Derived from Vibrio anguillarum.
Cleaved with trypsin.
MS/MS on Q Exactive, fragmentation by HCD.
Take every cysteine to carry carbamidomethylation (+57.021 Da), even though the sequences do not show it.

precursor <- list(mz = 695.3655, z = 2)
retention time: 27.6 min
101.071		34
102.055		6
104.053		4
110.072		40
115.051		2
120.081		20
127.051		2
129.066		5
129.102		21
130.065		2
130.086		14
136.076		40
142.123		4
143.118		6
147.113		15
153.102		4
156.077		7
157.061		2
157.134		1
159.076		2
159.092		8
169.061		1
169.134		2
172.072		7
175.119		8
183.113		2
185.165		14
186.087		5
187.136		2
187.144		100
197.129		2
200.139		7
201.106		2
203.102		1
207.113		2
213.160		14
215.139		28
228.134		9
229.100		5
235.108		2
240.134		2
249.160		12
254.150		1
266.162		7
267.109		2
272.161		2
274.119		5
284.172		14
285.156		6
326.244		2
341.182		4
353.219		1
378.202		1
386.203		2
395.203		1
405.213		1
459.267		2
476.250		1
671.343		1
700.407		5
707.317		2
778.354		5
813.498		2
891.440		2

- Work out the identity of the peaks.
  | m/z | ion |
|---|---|
| 102.055 | imm(E) |
| 104.053 | imm(M) |
| 110.072 | imm(H) |
| 129.102 | y1-H2O |
| 130.086 | y1-NH3 |
| 136.076 | imm(Y) |
| 147.113 | y1 |
| 172.072 | internal GN |
| 187.144 | a2 |
| 197.129 | b2-H2O |
| 200.139 | internal NL-CO |
| 215.139 | b2 |
| 228.134 | internal NL |
| 254.150 | b3-H2O |
| 266.162 | y2-H2O |
| 267.109 | internal EH |
| 272.161 | b3 |
| 284.172 | y2 |
| 285.156 | internal LGN |
| 386.203 | b4 |
| 395.203 | y3-H2O |
| 707.317 | y5 |
| 778.354 | y6 |
| 891.440 | y7 |

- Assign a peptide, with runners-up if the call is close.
  * TLGNLIAMYEHK: 0.99

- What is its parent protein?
  Glucose-6-phosphate isomerase (pgi, A0AAW4B3J3), residues 482 to 493.

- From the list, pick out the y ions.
  y1, y2, y5, y6 and y7.